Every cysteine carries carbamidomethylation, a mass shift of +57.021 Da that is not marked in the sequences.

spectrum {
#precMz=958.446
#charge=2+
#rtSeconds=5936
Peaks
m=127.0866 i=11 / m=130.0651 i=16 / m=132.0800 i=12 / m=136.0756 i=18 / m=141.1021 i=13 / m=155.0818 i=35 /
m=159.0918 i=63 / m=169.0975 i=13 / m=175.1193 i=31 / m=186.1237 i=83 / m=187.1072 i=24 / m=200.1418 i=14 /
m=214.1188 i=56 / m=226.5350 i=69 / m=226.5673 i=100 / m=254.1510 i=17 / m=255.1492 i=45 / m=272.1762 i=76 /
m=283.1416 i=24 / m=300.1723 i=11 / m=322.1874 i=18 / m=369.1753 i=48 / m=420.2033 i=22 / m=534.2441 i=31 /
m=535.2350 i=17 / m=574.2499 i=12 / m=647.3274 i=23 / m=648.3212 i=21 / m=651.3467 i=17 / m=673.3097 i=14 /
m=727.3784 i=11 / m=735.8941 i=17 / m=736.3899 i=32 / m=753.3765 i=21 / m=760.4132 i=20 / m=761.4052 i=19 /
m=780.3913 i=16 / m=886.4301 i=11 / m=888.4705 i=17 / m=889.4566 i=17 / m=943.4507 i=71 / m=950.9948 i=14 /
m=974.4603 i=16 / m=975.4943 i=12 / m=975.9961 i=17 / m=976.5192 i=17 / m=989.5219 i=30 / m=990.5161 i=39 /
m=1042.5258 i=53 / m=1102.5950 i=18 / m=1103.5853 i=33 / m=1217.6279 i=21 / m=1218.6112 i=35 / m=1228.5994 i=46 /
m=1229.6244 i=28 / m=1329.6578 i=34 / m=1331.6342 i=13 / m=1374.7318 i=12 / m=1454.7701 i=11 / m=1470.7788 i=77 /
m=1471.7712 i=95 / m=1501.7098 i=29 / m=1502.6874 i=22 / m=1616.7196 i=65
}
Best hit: WLDGDTWVYESLEFR
Probability correct: 99%
Theoretical neutral mass: 1914.8788 Da
Share of listed intensity explained: 28%
Cleavages seen: 10 of 14
Stretches of unproven order: W1-L2, G4-D5, S11-E13
Fragment matches: 175.1193: y1+; 322.1874: y2+; 651.3467: y5+; 780.3913: y6+; 943.4507: y7+; 1042.5258: y8+; 1228.5994: y9+; 1329.6578: y10+; 1501.7098: y12+; 1616.7196: y13+; 300.1723: b2+; 272.1762: a2+; 136.0756: imm(Y); 159.0918: imm(W)

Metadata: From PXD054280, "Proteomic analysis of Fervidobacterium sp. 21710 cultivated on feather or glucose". Sample details: organism: Fervidobacterium sp; strain: DSM 21710; genome: CP126500. Proteins were digested with trypsin. Measured on Orbitrap Exploris 480.